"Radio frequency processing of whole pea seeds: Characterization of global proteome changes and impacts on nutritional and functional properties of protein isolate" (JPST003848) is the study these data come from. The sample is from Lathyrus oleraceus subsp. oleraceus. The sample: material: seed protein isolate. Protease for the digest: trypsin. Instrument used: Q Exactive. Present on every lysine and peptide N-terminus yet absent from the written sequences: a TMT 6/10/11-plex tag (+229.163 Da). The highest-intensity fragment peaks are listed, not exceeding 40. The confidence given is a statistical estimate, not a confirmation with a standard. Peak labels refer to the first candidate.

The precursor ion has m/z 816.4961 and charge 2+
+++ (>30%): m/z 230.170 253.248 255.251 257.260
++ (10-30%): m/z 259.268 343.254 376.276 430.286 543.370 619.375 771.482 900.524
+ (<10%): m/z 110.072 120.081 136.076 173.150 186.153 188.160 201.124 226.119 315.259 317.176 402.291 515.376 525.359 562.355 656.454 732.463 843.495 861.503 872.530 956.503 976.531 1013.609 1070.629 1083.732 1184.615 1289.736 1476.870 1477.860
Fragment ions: 230.170 intact tag, 315.259 a1, 343.254 b1, 376.276 y1, 402.291 a2, 430.286 b2, 515.376 a3, 525.359 b3-18, 543.370 b3, 562.355 y2, 619.375 y3, 656.454 b4, 732.463 y4, 771.482 b5, 843.495 y5-18, 861.503 y5, 872.530 a6, 900.524 b6, 976.531 y6, 1013.609 b7, 1070.629 b8, 1289.736 y9
Match: LSLLDEIGWK (confidence 0.99)
Modified residues: only the fixed ones | Neutral mass: 1630.978 Da | Order not fixed by the main ion series: none